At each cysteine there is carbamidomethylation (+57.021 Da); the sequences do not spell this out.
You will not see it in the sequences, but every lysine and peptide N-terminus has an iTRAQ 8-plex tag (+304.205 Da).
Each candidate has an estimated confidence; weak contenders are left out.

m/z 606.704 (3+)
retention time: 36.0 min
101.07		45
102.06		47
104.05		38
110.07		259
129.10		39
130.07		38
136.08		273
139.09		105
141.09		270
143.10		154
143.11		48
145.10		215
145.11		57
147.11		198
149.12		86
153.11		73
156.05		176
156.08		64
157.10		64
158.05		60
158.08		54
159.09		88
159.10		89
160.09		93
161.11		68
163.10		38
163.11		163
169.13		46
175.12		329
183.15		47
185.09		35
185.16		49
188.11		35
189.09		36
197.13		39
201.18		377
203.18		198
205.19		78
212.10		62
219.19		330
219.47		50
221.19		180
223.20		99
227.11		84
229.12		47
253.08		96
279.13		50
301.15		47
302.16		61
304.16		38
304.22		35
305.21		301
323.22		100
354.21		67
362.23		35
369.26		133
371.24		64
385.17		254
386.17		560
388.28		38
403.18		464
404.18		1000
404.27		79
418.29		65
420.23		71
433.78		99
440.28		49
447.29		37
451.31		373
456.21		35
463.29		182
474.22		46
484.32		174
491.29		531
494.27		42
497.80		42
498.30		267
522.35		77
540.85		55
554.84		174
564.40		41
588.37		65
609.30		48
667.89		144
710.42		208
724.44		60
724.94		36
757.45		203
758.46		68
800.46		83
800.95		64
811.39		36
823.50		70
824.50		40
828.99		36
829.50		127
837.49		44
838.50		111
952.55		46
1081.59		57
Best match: KEELPEIPVR
Reliability: very high, 99%
Mods: only the fixed ones
Elemental formula: C68[13C]14H140N20[15N]2O23
Theoretical neutral mass: 1817.0872 Da
Intensity explained: 16%
Protein's organism: Penaeus vannamei
Observed mass: 1817.090 Da
Labelled peaks: 102.06 (immonium E), 175.12 (y1), 354.21 (y3-NH3), 369.26 (b1++), 371.24 (y3), 433.78 (b2++), 484.32 (y4), 498.30 (b3++), 554.84 (b4++), 667.89 (b6++), 710.42 (y6), 724.44 (b7++), 823.50 (y7), 952.55 (y8), 1081.59 (y9)

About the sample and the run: Organism of origin: Penaeus vannamei. Sample conditions: material: hepatopancreas; treatment: white spot syndrome virus infection; time: 12 h post infection. The peptides result from digestion with trypsin. Instrument for these spectra: Q Exactive HF.